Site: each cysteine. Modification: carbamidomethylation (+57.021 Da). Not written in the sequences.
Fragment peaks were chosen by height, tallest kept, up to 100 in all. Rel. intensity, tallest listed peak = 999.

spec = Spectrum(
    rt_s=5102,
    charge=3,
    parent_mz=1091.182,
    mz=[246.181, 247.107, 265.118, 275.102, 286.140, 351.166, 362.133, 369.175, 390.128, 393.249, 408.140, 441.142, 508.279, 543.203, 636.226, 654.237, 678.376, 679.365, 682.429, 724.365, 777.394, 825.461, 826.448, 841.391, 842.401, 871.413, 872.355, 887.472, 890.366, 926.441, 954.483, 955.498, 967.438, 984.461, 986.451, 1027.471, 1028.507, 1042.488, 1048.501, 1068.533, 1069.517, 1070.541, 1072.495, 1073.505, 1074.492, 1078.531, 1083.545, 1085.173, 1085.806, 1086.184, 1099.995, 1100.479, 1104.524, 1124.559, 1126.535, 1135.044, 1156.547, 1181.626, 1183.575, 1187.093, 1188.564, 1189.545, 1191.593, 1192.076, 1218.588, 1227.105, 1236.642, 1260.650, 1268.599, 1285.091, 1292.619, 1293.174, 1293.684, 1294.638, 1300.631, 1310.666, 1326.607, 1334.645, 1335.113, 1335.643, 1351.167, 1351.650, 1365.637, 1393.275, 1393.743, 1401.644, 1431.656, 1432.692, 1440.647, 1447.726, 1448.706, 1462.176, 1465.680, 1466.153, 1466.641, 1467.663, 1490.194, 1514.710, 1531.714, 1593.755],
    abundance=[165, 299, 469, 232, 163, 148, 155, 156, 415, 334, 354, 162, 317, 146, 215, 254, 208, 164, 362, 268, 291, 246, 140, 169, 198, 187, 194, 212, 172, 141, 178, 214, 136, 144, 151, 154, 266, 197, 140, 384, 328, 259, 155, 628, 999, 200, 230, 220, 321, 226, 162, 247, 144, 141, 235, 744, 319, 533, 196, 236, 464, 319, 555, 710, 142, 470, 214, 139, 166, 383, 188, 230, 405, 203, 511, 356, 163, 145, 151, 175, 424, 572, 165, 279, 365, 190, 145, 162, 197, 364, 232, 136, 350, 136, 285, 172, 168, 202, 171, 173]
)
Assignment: EYDYTFAISSKDEFQHELNEFGIDFVK - 90%
Modified residues: none; Molecular formula: C151H211N33O49; Monoisotopic mass: 3270.5033 Da; Cleavages seen: 18 of 26; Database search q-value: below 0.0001; From protein: Protein disulfide-isomerase (A0A7M7G183); Protein positions: 290-316; Order not fixed by the main ion series: E1-Y2, S9-D12, E13-Q15, G22-I23, V26-K27
Peak assignments: [(246.181, "y2 +VK"), (393.249, "y3 +F"), (508.279, "y4 +D"), (678.376, "y6 +GI"), (825.461, "y7 +F"), (954.483, "y8 +E"), (1068.533, "y9 +N"), (1181.626, "y10 +L"), (1310.666, "y11 +E"), (1447.726, "y12 +H"), (724.365, "y12^2"), (926.441, "y15^2 +EFQ"), (1135.044, "y19^2"), (1191.593, "y20^2 +I"), (1227.105, "y21^2 +A"), (1300.631, "y22^2 +F"), (1351.167, "y23^2 +T"), (1432.692, "y24^2 +Y"), (1490.194, "y25^2 +D"), (408.140, "b3 +EYD"), (890.366, "b7"), (1126.535, "y19-NH3^2"), (1218.588, "y21-NH3^2"), (275.102, "b2-H2O"), (390.128, "b3-H2O"), (654.237, "b5-H2O"), (872.355, "b7-H2O"), (265.118, "a2"), (1085.173, "p-H2O^3"), (286.140, "int. GID")]

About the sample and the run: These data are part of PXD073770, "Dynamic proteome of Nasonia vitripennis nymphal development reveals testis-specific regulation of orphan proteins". The origin of the sample is Nasonia vitripennis. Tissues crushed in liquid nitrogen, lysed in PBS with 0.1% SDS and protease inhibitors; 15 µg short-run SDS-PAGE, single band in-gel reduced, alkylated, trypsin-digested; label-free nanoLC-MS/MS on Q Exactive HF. Digest: trypsin. Note that the instrument was Q Exactive HF.